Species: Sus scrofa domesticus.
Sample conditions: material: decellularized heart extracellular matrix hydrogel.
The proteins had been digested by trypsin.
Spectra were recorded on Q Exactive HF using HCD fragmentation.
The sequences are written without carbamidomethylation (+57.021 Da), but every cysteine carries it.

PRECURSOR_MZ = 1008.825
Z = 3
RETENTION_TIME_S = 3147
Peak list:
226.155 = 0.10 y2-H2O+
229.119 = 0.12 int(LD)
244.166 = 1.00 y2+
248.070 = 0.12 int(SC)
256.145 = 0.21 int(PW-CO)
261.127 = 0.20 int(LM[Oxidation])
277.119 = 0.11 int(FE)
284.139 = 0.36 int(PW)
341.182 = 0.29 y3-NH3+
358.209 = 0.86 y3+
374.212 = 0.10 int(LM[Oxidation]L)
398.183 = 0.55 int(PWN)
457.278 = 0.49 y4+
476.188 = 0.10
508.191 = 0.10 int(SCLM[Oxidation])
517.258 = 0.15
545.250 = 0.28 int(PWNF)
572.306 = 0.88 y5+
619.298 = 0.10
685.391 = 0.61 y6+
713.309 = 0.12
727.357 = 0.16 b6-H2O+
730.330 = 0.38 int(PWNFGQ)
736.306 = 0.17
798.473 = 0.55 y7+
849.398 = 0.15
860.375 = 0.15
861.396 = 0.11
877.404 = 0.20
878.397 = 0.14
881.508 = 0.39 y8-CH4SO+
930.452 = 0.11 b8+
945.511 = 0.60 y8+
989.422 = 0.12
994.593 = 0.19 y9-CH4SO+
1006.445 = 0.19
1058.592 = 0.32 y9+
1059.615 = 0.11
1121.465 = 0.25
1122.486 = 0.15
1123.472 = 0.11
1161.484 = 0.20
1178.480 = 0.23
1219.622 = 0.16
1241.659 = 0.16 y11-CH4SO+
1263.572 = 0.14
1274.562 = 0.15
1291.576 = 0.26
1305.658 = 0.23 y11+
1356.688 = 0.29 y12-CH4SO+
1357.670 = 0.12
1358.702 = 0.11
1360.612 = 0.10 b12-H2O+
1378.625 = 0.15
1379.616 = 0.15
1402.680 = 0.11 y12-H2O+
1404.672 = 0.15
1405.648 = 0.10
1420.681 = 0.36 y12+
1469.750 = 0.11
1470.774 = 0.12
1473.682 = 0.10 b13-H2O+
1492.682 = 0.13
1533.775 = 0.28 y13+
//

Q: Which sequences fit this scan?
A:
  SIPWNFGQFEDGILDSCLM[Oxidation]LLDVNPK - confident, 99%